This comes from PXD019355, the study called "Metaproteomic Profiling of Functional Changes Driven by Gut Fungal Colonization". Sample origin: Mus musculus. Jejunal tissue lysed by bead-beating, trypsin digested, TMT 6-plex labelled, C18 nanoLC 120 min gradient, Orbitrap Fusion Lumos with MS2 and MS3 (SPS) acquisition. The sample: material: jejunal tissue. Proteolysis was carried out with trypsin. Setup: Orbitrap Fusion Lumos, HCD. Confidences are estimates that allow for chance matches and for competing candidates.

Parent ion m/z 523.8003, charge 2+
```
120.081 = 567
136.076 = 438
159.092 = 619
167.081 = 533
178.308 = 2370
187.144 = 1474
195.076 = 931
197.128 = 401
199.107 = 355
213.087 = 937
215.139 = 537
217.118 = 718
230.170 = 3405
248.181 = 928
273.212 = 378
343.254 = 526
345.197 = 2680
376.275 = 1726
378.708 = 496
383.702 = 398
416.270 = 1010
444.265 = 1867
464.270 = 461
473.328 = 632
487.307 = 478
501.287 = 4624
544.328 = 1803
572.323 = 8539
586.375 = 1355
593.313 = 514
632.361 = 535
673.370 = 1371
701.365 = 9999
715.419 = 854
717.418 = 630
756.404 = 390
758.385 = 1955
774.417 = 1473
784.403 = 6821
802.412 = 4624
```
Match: (tmt)-DVGAETLL
Chance of being right: 98%
Modifications: a TMT 6/10/11-plex tag on the N-terminus | Chemical formula: C43[13C]4H80N9[15N]O16 | Monoisotopic mass: 1045.5858 Da | Mass error: +0.2 ppm | Matched intensity: 72% | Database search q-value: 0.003 | Taxon: Mus musculus | Residues whose order the peaks leave open: none
Fragment annotation: {"b5": 701.365, "b4": 572.323, "b6-H2O": 784.403, "b3": 501.287, "b6": 802.412, "whole tag": 230.170, "b1": 345.197, "b2": 444.265, "a4": 544.328, "int(TL-CO)": 187.144, "a6": 774.417, "a5": 673.370, "a2": 416.270, "int(TL)": 215.139, "int(TL-H2O)": 197.128}